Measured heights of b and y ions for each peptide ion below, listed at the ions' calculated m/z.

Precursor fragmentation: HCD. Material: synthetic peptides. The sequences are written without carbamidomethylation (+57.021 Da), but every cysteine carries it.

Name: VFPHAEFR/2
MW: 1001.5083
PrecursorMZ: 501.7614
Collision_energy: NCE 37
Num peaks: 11
175.119 123 y1
247.144 48 b2
322.187 397 y2
330.167 999 y5²⁺
378.693 272 y6²⁺
451.230 124 y3
452.227 25 y7²⁺
522.267 727 y4
659.326 383 y5
756.379 568 y6
903.447 14 y7

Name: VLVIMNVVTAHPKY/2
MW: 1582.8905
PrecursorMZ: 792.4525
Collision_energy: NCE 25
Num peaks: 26
182.081 72 y1
213.160 999 b2
310.176 69 y2
312.228 996 b3
407.229 747 y3
425.312 339 b4
514.780 31 y9²⁺
544.288 284 y4
556.353 127 b5
580.300 121 y10²⁺
615.325 150 y5
636.842 440 y11²⁺
670.396 161 b6
686.376 817 y12²⁺
716.373 452 y6
742.918 204 y13²⁺
769.464 246 b7
815.441 636 y7
868.532 74 b8
914.509 229 y8
1028.552 703 y9
1040.617 34 b10
1159.593 896 y10
1177.676 338 b11
1272.677 565 y11
1371.745 265 y12

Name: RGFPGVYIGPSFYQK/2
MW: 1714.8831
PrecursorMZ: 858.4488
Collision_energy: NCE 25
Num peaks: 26
147.113 327 y1
275.171 374 y2
361.198 226 b3
438.235 402 y3
445.748 44 b8²⁺
474.259 100 b9²⁺
522.785 42 b10²⁺
585.303 149 y4
614.341 402 b6
639.835 53 b12²⁺
672.335 52 y5
721.367 98 b13²⁺
769.388 251 y6
777.404 341 b7
785.396 122 b14²⁺
826.409 635 y7
890.488 999 b8
939.493 175 y8
947.510 449 b9
1102.557 242 y9
1131.595 210 b11
1278.663 629 b12
1355.699 104 y12
1441.726 750 b13
1502.768 39 y13
1569.785 412 b14

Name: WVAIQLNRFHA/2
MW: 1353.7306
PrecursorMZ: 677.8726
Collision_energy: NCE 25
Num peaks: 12
227.114 286 y2
286.155 463 b2
357.192 692 b3
535.299 985 y9²⁺
584.833 277 y10²⁺
633.349 664 b10²⁺
644.326 370 y5
757.410 480 y6
885.469 975 y7
998.553 628 y8
1069.590 999 y9
1128.631 280 b9

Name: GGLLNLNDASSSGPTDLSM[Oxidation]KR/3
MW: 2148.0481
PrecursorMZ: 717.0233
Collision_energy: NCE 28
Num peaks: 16
115.050 28 b2
175.119 76 y1
228.134 82 b3
455.261 214 b5
482.250 55 y8²⁺
554.277 87 y10²⁺
568.345 73 b6
641.309 162 y12²⁺
650.365 86 y5
676.827 175 y13²⁺
734.341 209 y14²⁺
791.362 808 y15²⁺
847.904 999 y16²⁺
961.468 174 y18²⁺
963.493 74 y8
1020.514 92 y9